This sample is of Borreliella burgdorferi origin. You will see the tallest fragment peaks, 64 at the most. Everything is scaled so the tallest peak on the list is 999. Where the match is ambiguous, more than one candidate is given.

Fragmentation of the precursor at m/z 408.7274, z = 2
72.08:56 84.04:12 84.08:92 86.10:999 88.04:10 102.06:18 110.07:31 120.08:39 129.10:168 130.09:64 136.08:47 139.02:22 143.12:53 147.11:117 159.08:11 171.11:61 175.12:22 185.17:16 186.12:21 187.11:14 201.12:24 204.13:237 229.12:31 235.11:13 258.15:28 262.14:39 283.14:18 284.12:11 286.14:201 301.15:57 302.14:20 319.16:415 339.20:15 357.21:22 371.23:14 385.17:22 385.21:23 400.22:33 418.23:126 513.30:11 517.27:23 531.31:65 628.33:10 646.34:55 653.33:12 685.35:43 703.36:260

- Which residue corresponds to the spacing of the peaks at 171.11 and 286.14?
  Gap: 115.03 | Match: aspartate (D) | Residue mass: 115.03

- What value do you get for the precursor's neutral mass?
  815.440 Da, obtained as 2 × (m/z − 1.00728).

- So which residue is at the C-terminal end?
  Lysine, K.

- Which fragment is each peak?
  y1 +K 147.11, y2 +G 204.13, y3 +N[+0.9840] 319.16, y4 +V 418.23, y5 +L 531.31, y6 +D 646.34, y7 +G 703.36, b2 +IG 171.11, b3 +D 286.14, y1-18 129.10, y1-17 130.09, y2-18 186.12, y2-17 187.11, y3-18 301.15, y3-17 302.14, y4-18 400.22, y6-18 628.33, y7-18 685.35, a2 143.12, a3 258.15, internal DL-28 201.12, internal DL 229.12, internal GDLV 385.21, immonium V 72.08, immonium K-17 84.08, immonium L/I 86.10, immonium D 88.04

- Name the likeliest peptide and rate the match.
  IGDLVN[+0.9840]GK (confidence 0.99)

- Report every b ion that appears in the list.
  b2 and b3.

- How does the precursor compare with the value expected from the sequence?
  The expected m/z is 408.7267, making the error +1.7 ppm.

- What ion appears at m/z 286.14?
  The ion b3 gives the peak at m/z 286.14; it corresponds to the first 3 residues (IGD), charge 1+.

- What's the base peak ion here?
  The annotation at m/z 86.10 is immonium L/I, which stands for the immonium ion of leucine or isoleucine.